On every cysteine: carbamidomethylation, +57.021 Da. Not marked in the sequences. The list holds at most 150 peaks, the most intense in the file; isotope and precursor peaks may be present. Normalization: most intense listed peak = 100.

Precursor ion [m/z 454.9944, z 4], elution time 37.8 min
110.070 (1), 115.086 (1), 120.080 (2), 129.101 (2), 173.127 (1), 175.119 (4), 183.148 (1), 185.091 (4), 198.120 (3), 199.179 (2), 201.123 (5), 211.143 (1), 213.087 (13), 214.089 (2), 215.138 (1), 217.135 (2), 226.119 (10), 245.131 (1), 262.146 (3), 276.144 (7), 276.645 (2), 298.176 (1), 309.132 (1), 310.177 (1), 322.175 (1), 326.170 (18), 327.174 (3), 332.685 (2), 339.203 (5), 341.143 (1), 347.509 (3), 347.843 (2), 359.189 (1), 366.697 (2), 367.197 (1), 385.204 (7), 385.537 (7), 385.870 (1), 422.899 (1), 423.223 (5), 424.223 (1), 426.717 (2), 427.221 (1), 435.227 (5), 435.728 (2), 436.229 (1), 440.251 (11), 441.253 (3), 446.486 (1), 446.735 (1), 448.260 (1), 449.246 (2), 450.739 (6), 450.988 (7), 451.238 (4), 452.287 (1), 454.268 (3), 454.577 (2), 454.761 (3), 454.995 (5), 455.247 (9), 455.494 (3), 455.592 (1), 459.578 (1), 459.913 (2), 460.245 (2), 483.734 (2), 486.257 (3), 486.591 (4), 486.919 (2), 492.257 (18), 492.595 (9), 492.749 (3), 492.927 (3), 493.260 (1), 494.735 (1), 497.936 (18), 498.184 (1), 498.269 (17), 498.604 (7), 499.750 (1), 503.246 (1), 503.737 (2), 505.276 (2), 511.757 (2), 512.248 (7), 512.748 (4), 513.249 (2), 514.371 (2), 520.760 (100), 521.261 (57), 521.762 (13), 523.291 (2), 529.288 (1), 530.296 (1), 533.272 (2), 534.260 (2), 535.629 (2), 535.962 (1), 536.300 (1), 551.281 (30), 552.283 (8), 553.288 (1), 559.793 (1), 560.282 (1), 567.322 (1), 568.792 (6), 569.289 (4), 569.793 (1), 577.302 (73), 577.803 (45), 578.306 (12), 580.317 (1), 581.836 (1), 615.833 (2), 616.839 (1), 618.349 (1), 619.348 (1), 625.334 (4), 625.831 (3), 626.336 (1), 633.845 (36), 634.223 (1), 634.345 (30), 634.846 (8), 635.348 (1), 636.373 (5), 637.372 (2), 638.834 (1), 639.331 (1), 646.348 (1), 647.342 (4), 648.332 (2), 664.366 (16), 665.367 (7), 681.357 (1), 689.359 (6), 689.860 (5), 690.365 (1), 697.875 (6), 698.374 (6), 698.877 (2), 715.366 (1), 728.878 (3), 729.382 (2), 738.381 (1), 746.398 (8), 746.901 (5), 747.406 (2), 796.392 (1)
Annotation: 175.119 is y1 +R | 366.697 is y5²⁺ | 435.227 is y6²⁺ +H | 520.760 is y8²⁺ +GN | 347.509 is y8³⁺ | 577.302 is y9²⁺ +I | 385.204 is y9³⁺ | 633.845 is y10²⁺ +L | 422.899 is y10³⁺ | 697.875 is y11²⁺ +Q | 746.398 is y12²⁺ +P | 497.936 is y12³⁺ | 535.629 is y13³⁺ +L | 213.087 is b2 +PD | 326.170 is b3 +L | 423.223 is b4 +P | 551.281 is b5 +Q | 664.366 is b6 +L | 529.288 is y4-NH3 | 715.366 is y5-NH3 | 426.717 is y6-NH3²⁺ | 483.734 is y7-NH3²⁺ | 511.757 is y8-H2O²⁺ | 512.248 is y8-NH3²⁺ | 568.792 is y9-NH3²⁺ | 625.334 is y10-NH3²⁺ | 689.359 is y11-NH3²⁺ | 533.272 is b5-H2O | 534.260 is b5-NH3 | 647.342 is b6-NH3 | 185.091 is a2 | 298.176 is a3 | 636.373 is a6 | 450.739 is p-NH3⁴⁺ | 454.995 is p⁴⁺ | 183.148 is internal-LP-CO | 211.143 is internal-LP | 226.119 is internal-PQ | 309.132 is internal-GNH | 339.203 is internal-LPQ | 452.287 is internal-LPQL | 110.070 is immonium H | 214.089 is b2 isotope | 327.174 is b3 isotope | 347.843 is y8³⁺ isotope | 367.197 is y5²⁺ isotope | 385.537 is y9³⁺ isotope | 385.870 is y9³⁺ 2nd isotope | 424.223 is b4 isotope | 427.221 is y6-NH3²⁺ isotope | 435.728 is y6²⁺ isotope | 436.229 is y6²⁺ 2nd isotope | 450.988 is p-NH3⁴⁺ isotope | 451.238 is p-NH3⁴⁺ 2nd isotope | 455.247 is p⁴⁺ isotope | 455.494 is p⁴⁺ 2nd isotope | 498.269 is y12³⁺ isotope | 498.604 is y12³⁺ 2nd isotope | 512.748 is y8-NH3²⁺ isotope | 513.249 is y8-NH3²⁺ 2nd isotope | 521.261 is y8²⁺ isotope | 521.762 is y8²⁺ 2nd isotope | 535.962 is y13³⁺ isotope | 536.300 is y13³⁺ 2nd isotope | 552.283 is b5 isotope | 553.288 is b5 2nd isotope | 569.289 is y9-NH3²⁺ isotope | 569.793 is y9-NH3²⁺ 2nd isotope | 577.803 is y9²⁺ isotope | 578.306 is y9²⁺ 2nd isotope | 625.831 is y10-NH3²⁺ isotope | 626.336 is y10-NH3²⁺ 2nd isotope | 634.345 is y10²⁺ isotope | 634.846 is y10²⁺ 2nd isotope | 635.348 is y10²⁺ 3rd isotope | 637.372 is a6 isotope | 665.367 is b6 isotope | 689.860 is y11-NH3²⁺ isotope | 690.365 is y11-NH3²⁺ 2nd isotope | 698.374 is y11²⁺ isotope | 698.877 is y11²⁺ 2nd isotope | 746.901 is y12²⁺ isotope | 747.406 is y12²⁺ 2nd isotope
Peptide: PDLPQLIGNHWQSRR [0.99]
Modifications: none; Molecular formula: C80H125N27O22; Precursor mass error: -0.4 ppm; Intensity explained: 83%; Precursor neutral mass: 1815.948 Da; Order not shown by the fragments: P1-D2, G8-N9, W11-R14

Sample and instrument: The sample: run type: standard. Fragment ions were generated by HCD. The peptides are synthetic standards.